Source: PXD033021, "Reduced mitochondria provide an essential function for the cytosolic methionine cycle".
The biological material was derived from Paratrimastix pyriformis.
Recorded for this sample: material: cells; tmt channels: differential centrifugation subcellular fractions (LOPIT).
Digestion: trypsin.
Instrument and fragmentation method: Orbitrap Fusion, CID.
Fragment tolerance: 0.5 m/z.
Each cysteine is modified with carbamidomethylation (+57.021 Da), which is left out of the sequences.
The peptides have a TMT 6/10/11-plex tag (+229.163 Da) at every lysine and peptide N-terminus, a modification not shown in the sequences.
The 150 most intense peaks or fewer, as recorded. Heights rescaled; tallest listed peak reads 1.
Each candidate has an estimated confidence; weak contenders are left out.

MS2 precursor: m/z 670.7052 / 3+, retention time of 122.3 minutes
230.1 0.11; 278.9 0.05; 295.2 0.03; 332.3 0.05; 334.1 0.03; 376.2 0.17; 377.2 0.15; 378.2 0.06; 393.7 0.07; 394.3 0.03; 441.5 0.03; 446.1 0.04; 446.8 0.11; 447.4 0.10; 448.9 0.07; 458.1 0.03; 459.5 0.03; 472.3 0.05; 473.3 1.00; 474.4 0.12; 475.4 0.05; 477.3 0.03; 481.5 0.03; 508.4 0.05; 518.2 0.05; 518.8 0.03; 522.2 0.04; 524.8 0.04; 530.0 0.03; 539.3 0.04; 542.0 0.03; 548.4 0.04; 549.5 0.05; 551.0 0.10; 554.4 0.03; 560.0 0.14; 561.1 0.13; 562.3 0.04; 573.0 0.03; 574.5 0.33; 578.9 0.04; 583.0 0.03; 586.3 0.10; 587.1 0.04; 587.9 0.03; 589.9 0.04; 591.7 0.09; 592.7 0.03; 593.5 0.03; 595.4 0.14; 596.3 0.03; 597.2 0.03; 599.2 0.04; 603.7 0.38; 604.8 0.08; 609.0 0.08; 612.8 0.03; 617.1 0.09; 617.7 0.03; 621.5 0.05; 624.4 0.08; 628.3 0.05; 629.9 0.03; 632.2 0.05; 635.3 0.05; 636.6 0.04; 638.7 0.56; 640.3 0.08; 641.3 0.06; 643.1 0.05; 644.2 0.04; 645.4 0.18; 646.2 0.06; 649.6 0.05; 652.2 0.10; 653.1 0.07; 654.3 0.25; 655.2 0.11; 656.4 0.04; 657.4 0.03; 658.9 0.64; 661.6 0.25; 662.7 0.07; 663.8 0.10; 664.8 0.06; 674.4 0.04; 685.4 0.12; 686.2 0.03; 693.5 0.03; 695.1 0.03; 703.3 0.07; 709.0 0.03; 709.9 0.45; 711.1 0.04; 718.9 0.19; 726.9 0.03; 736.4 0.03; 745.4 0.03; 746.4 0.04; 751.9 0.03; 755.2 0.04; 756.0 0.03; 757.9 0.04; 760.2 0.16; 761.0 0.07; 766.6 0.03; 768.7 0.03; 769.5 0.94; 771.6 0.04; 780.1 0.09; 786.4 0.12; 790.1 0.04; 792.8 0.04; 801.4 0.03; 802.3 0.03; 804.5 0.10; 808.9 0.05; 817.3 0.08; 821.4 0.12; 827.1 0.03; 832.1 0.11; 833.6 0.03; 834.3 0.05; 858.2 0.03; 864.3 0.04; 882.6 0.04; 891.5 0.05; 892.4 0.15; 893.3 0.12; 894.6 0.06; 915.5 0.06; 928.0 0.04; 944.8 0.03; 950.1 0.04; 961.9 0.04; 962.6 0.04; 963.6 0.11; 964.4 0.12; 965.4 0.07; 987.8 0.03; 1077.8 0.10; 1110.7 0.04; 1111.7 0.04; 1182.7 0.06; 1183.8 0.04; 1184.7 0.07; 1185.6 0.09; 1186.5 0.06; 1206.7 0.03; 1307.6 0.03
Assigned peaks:
376.2 y1
473.3 y2
574.5 y3
703.3 y4
804.5 y5
560.0 y8^2+
595.4 y9^2+
674.4 b4
821.4 b5
892.4 b6
1206.7 b9
603.7 b9^2+
1307.6 b10
654.3 b10^2+
718.9 b11^2+
769.5 b12^2+
685.4 y4-H2O
786.4 y5-H2O
586.3 y9-H2O^2+
645.4 b10-H2O^2+
709.9 b11-H2O^2+
474.4 y2 13C
Peptide: MLSLFAGQETETPK (very strong)
PTMs: only the fixed ones
Formula: C84[13C]8H150N18[15N]2O27S
Explained intensity: 39%
Protein: Serine/threonine-protein kinase CTR1 (PAPYR_4122, A0ABQ8UKI7)
Protein positions: 2684-2697
Neutral mass: 2009.094 Da
Residues the ladder does not order: M1-L4, G7-E9